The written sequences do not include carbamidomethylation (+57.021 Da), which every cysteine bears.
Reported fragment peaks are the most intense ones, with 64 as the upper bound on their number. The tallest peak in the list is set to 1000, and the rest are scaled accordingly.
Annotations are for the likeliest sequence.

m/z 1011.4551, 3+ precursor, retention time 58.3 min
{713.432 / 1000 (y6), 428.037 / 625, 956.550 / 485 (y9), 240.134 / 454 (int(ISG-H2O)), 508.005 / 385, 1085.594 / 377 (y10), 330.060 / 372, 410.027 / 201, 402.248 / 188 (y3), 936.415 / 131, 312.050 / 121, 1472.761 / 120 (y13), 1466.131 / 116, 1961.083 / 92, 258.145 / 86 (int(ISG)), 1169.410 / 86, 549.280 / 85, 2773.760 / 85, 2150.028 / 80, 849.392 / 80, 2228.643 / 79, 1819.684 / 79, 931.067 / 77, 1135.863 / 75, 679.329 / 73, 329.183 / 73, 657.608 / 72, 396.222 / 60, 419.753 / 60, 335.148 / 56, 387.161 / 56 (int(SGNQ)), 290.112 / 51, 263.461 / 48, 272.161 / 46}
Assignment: SCGHCDACISGNQINCLEGSVPTILNR
Assignment confidence: 0.60

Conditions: Digestion of the proteins employed trypsin.